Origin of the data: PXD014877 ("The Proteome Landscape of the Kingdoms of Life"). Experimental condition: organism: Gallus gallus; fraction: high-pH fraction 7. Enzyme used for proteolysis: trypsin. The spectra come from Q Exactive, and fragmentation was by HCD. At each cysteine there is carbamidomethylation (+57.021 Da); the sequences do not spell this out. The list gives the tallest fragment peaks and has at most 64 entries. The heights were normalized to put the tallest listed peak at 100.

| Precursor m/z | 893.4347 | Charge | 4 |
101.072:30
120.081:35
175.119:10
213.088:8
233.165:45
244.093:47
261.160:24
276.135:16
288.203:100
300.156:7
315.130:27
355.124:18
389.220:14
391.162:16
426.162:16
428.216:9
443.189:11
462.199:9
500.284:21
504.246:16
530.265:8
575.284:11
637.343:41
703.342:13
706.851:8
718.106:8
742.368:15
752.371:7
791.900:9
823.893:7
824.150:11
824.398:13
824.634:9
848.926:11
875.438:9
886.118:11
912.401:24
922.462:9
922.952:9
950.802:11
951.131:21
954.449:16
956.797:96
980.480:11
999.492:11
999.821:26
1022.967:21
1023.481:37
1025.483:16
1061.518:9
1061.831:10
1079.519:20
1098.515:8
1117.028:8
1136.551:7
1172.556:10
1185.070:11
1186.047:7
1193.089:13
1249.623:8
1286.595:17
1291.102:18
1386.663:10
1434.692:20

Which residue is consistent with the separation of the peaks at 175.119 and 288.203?
The observed gap, 113.084, agrees with the residue mass of leucine or isoleucine (L/I), 113.084.

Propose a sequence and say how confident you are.
* LFQDAGAPDGTLNIIHGQHEAVNFICDHPDIR, probability 0.99

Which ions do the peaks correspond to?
{"y2": 288.203, "y25 3+": 956.797, "int QD": 244.093, "a2": 233.165, "y5": 637.343, "Imm-F": 120.081, "Imm-Q": 101.072, "int QDA": 315.130, "y27 3+ M+1": 999.821, "y7": 912.401, "b2": 261.160, "y17 2+": 1022.967, "y4": 500.284, "y25 2+": 1434.692, "y18 2+": 1079.519, "y10": 1286.595, "y8": 1025.483, "int FQ": 276.135, "b4": 504.246, "int FQD": 391.162, "y16 2+": 954.449, "b3": 389.220, "y20 2+": 1193.089, "b7": 703.342, "b5": 575.284, "y27 3+": 999.492, "y26 3+": 980.480, "y9": 1172.556, "y1": 175.119, "int FQDA": 462.199, "y29 3+": 1061.518, "y21 2+": 1249.623, "int PD": 213.088, "y6": 752.371, "int EAV": 300.156}